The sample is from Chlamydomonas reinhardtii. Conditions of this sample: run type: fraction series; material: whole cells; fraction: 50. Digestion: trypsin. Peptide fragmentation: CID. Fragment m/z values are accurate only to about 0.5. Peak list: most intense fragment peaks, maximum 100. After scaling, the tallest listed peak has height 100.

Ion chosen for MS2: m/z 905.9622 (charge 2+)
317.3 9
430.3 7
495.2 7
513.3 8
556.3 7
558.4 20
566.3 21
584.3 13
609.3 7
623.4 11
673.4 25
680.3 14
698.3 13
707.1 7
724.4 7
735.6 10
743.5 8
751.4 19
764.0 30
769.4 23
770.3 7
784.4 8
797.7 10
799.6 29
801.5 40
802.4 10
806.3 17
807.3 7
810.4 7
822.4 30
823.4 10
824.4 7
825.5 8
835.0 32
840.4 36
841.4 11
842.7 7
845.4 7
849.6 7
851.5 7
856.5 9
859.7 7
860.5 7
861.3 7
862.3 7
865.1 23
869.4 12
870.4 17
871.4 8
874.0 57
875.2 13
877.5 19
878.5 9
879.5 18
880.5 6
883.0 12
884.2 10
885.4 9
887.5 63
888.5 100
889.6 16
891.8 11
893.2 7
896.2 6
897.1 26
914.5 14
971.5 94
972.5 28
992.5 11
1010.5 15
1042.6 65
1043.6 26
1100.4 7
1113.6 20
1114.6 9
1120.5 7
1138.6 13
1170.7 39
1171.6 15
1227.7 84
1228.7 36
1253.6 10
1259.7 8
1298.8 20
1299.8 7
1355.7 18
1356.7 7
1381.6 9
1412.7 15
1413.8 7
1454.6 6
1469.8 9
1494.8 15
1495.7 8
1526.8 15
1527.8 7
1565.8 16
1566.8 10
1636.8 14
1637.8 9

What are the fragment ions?
317.3 y3+
430.3 y4+
495.2 b8-H2O+
513.3 b8+
556.3 a9+
558.4 y5+
566.3 b9-H2O+
584.3 b9+
623.4 b10-H2O+
673.4 y6+
680.3 b11-H2O+
698.3 b11+
707.1 y16++
735.6 y17++
751.4 b12-H2O+
764.0 y18++
769.4 b12+
770.3 b12+ isotope
784.4 y7-NH3+
799.6 y19++
801.5 y7+
802.4 y7+ isotope
822.4 b13-H2O+
823.4 b13-H2O+ isotope
835.0 y20++
840.4 b13+
841.4 b13+ isotope
869.4 a14+
870.4 y21++
879.5 b14-H2O+
880.5 b14-H2O+ isotope
897.1 parent-H2O++
914.5 y8+
971.5 y9+
972.5 y9+ isotope
992.5 b15-H2O+
1010.5 b15+
1042.6 y10+
1043.6 y10+ isotope
1113.6 y11+
1114.6 y11+ isotope
1120.5 b16-H2O+
1138.6 b16+
1170.7 y12+
1171.6 y12+ isotope
1227.7 y13+
1228.7 y13+ isotope
1253.6 b17+
1298.8 y14+
1299.8 y14+ isotope
1355.7 y15+
1356.7 y15+ isotope
1381.6 b18+
1412.7 y16+
1413.8 y16+ isotope
1469.8 y17+
1494.8 b19+
1495.7 b19+ isotope
1526.8 y18+
1527.8 y18+ isotope
1565.8 b20+
1566.8 b20+ isotope
1636.8 b21+
1637.8 b21+ isotope

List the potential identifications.
AAAAGGGGAGGAAGLQDQLAAR 99%

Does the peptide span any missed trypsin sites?
None were missed.

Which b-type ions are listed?
b8, b9, b11, b12, b13, b15, b16, b17, b18, b19, b20 and b21.